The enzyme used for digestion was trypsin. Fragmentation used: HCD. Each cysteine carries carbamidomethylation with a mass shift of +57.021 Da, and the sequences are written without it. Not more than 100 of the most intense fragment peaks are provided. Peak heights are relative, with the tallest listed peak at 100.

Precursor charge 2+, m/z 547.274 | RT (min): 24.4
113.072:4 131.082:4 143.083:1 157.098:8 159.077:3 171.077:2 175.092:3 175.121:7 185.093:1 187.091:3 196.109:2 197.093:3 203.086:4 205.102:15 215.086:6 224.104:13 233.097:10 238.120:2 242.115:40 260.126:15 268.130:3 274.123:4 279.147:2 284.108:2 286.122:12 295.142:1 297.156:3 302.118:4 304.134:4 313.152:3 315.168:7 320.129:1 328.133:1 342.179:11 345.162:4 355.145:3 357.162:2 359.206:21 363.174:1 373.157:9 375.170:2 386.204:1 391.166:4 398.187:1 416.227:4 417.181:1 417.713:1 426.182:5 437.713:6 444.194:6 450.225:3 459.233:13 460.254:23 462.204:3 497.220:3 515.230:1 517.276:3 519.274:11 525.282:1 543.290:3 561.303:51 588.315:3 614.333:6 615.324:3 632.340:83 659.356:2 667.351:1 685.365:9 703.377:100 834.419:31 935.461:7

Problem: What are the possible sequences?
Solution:
1. ASTMAATTPSR, near certain, 99%

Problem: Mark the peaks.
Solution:
y7: 703.377
y6: 632.340
y5: 561.303
b3-H2O: 242.115
y8: 834.419
y4: 460.254
y3: 359.206
int(TM-CO): 205.102
b3: 260.126
y9-H2O++: 459.233
int(TMA-H2O): 286.122
y3-NH3: 342.179
int(TM): 233.097
b4-H2O: 373.157
y7-H2O: 685.365
int(PS-CO): 157.098
y9: 935.461
y1: 175.121
b5-H2O: 444.194
int(TM-H2O): 215.086
y6-H2O: 614.333
int(MAA): 274.123
int(STM-H2O): 302.118
int(MA): 203.086
a2: 131.082
b4: 391.166
int(TMA): 304.134
b2: 159.077
y5-H2O: 543.290
b5: 462.204
int(MA-CO): 175.092
int(TMAA): 375.170
y8++: 417.713
int(PS): 185.093
a4: 363.174
int(STM): 320.129
int(AA): 143.083
b6-H2O: 515.230

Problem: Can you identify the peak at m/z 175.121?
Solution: The ion y1 gives the peak at m/z 175.121; it corresponds to the last residue (R), charge 1+.

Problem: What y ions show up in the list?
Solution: y1, y3, y4, y5, y6, y7, y8 and y9.

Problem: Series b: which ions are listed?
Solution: b2, b3, b4 and b5.

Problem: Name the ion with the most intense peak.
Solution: That's y7 at m/z 703.377, in other words the last 7 residues (AATTPSR), charge 1+.